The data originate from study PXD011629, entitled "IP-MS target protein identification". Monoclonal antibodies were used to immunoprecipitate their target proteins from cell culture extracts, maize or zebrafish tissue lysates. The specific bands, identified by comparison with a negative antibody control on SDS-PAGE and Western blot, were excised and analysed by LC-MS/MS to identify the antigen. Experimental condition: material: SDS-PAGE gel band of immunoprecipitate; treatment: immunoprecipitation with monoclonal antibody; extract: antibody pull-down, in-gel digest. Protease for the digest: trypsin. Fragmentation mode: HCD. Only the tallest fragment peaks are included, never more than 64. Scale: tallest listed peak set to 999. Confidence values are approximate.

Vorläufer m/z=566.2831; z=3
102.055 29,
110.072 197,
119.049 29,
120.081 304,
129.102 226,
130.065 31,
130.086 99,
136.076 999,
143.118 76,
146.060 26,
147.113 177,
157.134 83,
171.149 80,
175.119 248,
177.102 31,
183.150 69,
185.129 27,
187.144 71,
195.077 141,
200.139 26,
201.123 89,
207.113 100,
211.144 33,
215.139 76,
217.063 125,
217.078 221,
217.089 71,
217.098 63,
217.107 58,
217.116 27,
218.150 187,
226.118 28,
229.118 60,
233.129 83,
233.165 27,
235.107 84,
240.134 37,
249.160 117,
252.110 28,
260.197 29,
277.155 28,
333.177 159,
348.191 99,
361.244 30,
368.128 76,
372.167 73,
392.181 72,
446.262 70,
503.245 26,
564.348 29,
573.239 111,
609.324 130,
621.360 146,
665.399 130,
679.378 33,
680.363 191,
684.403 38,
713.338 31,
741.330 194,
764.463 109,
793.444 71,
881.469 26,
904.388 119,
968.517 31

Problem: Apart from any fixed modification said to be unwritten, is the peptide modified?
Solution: Yes. The peptide carries the following: deamidation on N13.

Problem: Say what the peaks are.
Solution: y1 +K at 147.113, y2 +A at 218.150, y3 +N[+0.9840] at 333.177, y4 +I at 446.262, y5 +Y at 609.324, y6 +A at 680.363, y7 +L at 793.444, b2 +AY at 235.107, b3 +H at 372.167, b5 +NS at 573.239, b7 +PA at 741.330, b8 +Y at 904.388, y1-H2O at 129.102, y1-NH3 at 130.086, y2-H2O at 200.139, y2-NH3 at 201.123, b2-H2O at 217.098, a2 at 207.113, a7 at 713.338, int. LA-CO at 157.134, int. LA at 185.129, int. IN[+0.9840] at 229.118, int. YL-CO at 249.160, int. HN at 252.110, int. YL at 277.155, int. AYL at 348.191, int. YIN[+0.9840] at 392.181, Imm-H at 110.072, Imm-Y at 136.076

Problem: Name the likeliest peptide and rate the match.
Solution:
  AYHNSPAYLAYIN[+0.9840]AK | 0.99